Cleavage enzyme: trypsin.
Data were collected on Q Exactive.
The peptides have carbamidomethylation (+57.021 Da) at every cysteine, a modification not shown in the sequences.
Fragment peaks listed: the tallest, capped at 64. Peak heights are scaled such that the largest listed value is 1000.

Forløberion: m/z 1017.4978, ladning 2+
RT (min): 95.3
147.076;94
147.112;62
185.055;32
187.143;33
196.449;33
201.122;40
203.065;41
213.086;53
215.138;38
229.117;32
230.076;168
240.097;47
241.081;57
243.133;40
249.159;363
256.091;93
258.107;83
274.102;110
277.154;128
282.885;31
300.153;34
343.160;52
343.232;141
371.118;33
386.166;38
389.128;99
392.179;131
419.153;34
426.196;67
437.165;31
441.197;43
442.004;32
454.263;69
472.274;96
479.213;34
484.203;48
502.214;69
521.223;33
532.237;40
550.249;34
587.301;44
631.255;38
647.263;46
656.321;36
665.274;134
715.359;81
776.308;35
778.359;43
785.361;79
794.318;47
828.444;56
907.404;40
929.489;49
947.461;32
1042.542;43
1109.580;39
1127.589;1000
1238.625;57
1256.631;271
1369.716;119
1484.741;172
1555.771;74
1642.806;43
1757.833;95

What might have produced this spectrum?
YIDSADLEPTTLQDEPVK - 0.99

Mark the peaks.
147.11: y1, 185.06: internal DS-18, 187.14: internal TL-28, 201.12: internal ID-28, 203.07: internal DS, 215.14: internal TL, 229.12: internal ID, 243.13: internal LE, 249.16: a2, 256.09: internal DSA-18, 274.10: internal DSA, 277.15: b2, 300.15: internal ADL, 343.23: y3, 389.13: internal DSAD, 392.18: b3, 441.20: internal DEPV, 454.26: y4-18, 472.27: y4, 479.21: b4, 532.24: b5-18, 550.25: b5, 587.30: y5, 647.26: b6-18, 656.32: internal PTTLQD, 665.27: b6, 715.36: y6, 778.36: b7, 828.44: y7, 907.40: b8, 929.49: y8, 1109.58: y10-18, 1127.59: y10, 1238.63: y11-18, 1256.63: y11, 1369.72: y12, 1484.74: y13, 1555.77: y14, 1642.81: y15, 1757.83: y16

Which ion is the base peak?
The peak at m/z 1127.589 belongs to y10, i.e. the last 10 residues (PTTLQDEPVK), charge 1+.